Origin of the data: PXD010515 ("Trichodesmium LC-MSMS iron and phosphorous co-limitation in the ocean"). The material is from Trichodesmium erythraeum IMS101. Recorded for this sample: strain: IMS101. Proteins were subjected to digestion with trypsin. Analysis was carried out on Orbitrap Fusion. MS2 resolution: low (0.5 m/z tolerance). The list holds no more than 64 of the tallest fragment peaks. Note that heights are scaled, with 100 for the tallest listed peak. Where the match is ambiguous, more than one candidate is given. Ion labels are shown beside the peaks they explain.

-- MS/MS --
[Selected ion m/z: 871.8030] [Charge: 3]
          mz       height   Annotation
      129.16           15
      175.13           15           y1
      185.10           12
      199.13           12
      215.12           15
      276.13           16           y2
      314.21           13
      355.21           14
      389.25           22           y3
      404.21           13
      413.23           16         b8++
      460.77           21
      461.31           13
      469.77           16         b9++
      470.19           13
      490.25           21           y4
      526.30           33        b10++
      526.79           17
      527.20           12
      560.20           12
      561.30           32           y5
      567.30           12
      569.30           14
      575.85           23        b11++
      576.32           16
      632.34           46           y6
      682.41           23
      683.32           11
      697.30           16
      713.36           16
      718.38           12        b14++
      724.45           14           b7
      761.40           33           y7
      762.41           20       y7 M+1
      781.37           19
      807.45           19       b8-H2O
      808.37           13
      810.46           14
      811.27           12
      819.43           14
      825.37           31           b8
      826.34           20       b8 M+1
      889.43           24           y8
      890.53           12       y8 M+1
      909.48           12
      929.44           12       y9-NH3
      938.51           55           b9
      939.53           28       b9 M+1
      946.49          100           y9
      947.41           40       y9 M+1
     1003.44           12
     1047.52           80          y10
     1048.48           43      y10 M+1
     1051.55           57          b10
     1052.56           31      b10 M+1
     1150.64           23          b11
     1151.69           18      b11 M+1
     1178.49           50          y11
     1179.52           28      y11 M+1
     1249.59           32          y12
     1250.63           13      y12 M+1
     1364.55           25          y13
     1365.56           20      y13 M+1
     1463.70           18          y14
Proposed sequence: AAVKPQETLLVVDAMTGQEAATLTR
Probability: 0.99
Formula: C112H193N31O38S
Monoisotopic mass: 2612.3844 Da
Share of listed intensity explained: 74%
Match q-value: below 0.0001
Measured neutral mass: 2612.387 Da
Order taken from the database: A1-E7